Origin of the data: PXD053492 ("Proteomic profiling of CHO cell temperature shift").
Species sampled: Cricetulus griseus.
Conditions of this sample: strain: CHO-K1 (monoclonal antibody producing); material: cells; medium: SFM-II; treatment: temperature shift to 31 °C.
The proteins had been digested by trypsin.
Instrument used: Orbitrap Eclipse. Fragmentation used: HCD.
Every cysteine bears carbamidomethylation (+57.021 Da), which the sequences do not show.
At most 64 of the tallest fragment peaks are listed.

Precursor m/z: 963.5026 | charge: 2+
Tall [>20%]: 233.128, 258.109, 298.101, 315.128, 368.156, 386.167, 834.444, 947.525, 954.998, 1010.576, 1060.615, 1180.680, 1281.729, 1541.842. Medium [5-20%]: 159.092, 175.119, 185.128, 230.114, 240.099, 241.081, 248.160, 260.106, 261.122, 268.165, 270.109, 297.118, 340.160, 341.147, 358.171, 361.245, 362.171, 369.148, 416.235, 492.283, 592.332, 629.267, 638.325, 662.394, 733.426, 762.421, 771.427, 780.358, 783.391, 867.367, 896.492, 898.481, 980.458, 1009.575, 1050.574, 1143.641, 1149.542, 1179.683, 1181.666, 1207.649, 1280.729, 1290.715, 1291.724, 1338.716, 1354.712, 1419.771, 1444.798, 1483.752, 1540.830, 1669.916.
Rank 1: QEGAPYTGILYAGIMLTK (secure)
PTMs: none | Molecular formula: C88H140N20O26S | Monoisotopic mass: 1924.9968 Da | Mass error: -3.2 ppm | Explained intensity: 37% | Backbone bonds with an ion: 12 of 17 | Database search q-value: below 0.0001 | Protein's organism: Cricetulus griseus | Precursor neutral mass: 1924.991 Da | Stretches of unproven order: Q1-E2, P5-Y6, G8-I9, G13-I14, T17-K18
Peak annotations: a2 = 230.114, b2-H2O = 240.099, b2-NH3 = 241.081, y2 = 248.160, b2 = 258.109, b3-H2O = 297.118, b3-NH3 = 298.101, b3 = 315.128, a4 = 358.171, y3 = 361.245, internal PYT = 362.171, b4-H2O = 368.156, b4 = 386.167, y4 = 492.283, y6 = 662.394, y7 = 733.426, y14-NH3++ = 762.421, y8 = 896.492, precursor-NH3++ = 954.998, y9 = 1009.575, y9 isotope = 1010.576, y11 = 1179.683, y12 = 1280.729, y14 = 1540.830
Probably co-isolated: LAMQEFM(+15.99)ILPVGASTFR (2+, m/z 963.99): y1 = 175.119, b2 = 185.128, y6 = 638.325, y8 = 834.444, y9 = 947.525, b8 = 980.458, y10 = 1060.615, y11 = 1207.649, y12 = 1354.712, y13 = 1483.752